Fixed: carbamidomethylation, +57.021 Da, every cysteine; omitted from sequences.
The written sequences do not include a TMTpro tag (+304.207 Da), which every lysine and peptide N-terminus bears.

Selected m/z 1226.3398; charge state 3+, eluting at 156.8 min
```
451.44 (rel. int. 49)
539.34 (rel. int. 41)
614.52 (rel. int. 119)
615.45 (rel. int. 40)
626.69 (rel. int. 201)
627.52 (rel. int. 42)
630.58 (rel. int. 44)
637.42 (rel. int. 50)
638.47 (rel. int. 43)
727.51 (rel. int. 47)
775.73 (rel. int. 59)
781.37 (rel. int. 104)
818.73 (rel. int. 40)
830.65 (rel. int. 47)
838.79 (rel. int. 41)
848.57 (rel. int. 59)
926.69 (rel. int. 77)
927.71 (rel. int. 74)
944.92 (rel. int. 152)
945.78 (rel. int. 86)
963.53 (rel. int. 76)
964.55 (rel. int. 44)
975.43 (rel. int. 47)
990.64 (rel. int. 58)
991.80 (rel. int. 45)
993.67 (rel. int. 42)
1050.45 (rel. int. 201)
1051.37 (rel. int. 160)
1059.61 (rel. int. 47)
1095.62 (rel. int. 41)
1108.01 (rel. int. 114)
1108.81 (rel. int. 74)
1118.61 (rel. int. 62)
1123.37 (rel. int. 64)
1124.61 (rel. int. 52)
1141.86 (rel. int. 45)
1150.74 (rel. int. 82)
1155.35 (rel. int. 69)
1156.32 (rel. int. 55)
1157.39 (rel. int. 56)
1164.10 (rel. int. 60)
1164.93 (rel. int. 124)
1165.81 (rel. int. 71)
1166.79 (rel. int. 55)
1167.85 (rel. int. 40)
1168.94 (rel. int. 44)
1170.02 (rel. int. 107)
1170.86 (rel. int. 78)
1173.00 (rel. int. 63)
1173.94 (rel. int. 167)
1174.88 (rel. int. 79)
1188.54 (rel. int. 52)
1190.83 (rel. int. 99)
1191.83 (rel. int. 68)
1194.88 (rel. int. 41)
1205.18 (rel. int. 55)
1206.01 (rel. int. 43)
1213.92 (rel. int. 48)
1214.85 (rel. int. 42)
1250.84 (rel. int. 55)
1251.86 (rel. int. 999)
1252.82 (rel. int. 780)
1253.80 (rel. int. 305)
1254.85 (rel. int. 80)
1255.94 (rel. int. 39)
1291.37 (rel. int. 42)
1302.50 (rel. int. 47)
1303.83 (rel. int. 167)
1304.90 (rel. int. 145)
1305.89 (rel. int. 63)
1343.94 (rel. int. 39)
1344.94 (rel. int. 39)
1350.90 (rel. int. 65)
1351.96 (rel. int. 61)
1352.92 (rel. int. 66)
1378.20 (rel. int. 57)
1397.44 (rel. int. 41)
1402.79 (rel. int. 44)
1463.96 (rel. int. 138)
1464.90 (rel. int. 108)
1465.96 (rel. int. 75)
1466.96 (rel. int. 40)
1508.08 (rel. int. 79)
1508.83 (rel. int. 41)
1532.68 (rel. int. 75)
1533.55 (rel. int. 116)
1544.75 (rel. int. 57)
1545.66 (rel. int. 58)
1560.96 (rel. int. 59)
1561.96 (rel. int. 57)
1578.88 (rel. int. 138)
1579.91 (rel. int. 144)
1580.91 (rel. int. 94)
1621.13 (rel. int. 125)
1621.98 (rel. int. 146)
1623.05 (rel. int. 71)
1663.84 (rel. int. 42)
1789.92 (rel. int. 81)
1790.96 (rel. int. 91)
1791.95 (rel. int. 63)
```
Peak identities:
- y1 +K, 451.44
- y2 +Y, 614.52
- y3 +I, 727.51
- y5 +AQ, 926.69
- y8 +PDI, 1251.86
- y8^2+, 626.69
- y9 +V, 1350.90
- y14^2+, 944.92
- b3 +VLL, 630.58
- b5 +SI, 830.65
- b6 +C, 990.64
- b8 +SL, 1190.83
- b9 +L, 1303.83
- b11 +CD, 1578.88
- b13 +PN, 1789.92
- y16^2+ or b16-18^2+, 1050.45
- y17^2+ or b17^2+, 1108.01
- y10 or b10, 1463.96
- y2 isotope, 615.45
- b6 isotope, 991.80
- b8 isotope, 1191.83
- y8 isotope, 1252.82
- b9 isotope, 1304.90
- y9 isotope, 1351.96
- b11 isotope, 1579.91
- b13 isotope, 1790.96
Best candidate: VLLSICSLLCDPNPDDPLVPDIAQIYK
How sure: 99%
Modifications: only the fixed ones
Elemental formula: C153[13C]14H272N34[15N]4O49S2
Calculated monoisotopic mass: 3675.9753 Da
Explained intensity: 45%
Backbone bonds with an ion: 13 of 26
From protein: Ubiquitin-conjugating enzyme E2 D1 (UBE2D1, P51668)
Organism: Homo sapiens
Observed mass: 3675.998 Da
Stretches of unproven order: V1-L3, S4-I5, S7-L8, C10-D11, P12-N13, P14-L18, P20-I22, A23-Q24

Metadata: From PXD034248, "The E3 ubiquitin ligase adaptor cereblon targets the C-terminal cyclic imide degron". Taxon: Homo sapiens. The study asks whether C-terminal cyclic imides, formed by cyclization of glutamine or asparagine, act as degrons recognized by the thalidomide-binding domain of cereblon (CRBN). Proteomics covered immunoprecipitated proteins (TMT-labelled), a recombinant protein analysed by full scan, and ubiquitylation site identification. The digest was prepared with trypsin. Fragmentation mode: CID. Expect fragment mass errors of up to 0.5 m/z.